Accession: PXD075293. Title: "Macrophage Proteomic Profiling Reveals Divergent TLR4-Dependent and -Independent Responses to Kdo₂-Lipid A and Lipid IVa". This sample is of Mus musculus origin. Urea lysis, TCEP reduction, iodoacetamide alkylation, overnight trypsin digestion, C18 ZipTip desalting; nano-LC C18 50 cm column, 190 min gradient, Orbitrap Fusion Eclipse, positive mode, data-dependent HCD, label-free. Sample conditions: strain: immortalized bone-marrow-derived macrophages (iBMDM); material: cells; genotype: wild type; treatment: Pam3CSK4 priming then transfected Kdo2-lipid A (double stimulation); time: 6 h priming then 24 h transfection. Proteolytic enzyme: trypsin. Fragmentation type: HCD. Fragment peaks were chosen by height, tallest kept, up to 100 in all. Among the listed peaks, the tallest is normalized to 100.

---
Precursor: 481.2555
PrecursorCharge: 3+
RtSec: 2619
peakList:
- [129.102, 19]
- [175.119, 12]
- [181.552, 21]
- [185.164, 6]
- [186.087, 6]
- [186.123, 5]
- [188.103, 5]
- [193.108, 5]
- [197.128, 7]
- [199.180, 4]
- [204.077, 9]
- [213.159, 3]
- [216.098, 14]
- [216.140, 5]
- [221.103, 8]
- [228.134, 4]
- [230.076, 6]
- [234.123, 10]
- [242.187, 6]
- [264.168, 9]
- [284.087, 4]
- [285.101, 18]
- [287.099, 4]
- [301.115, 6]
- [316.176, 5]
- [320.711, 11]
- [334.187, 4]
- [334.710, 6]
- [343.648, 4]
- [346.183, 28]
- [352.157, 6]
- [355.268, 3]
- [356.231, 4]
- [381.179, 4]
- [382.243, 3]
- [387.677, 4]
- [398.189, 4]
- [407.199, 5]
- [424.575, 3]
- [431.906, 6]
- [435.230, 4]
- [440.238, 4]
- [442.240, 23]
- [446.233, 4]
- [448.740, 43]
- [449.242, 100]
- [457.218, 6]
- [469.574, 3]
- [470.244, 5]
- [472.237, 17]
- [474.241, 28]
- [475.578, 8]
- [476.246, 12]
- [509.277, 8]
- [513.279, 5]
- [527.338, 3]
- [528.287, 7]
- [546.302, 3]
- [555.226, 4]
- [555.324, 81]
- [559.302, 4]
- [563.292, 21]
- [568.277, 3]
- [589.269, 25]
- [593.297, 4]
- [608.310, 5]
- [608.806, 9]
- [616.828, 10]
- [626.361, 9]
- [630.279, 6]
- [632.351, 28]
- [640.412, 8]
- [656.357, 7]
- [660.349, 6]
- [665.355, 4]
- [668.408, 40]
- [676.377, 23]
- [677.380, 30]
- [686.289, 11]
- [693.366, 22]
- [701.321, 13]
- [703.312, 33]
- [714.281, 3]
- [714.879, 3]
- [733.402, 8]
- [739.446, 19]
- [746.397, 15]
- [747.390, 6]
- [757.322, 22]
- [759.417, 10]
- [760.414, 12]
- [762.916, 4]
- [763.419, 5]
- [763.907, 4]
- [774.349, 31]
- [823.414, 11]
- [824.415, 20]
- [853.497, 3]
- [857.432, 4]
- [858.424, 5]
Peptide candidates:
#1 GRVEIIANDQGNR	very high, 99%
PTMs: none; Theoretical neutral mass: 1440.7433 Da; Precursor mass error: +0.9 ppm; Share of listed intensity explained: 35%; Bond coverage: 8 of 12; From protein: Endoplasmic reticulum chaperone BiP (Hspa5, P20029); Residues: 49-61; Organism: Mus musculus; Precursor neutral mass: 1440.745 Da; Specificity: one end was not made by the enzyme; Residues whose order the peaks leave open: G1-E4, G11-N12
Peak annotations:
175.119 → y1
301.115 → int. AND
334.710 → b6(2+)
343.648 → y6-17(2+)
346.183 → y3
352.157 → y6(2+)
387.677 → y7(2+)
442.240 → b4
457.218 → y4-17
474.241 → y4
475.578 → precursor-17(3+)
476.246 → b9-17(2+)
555.324 → b5
589.269 → y5
640.412 → a6
668.408 → b6
686.289 → y6-17
703.312 → y6
739.446 → b7
757.322 → y7-17
774.349 → y7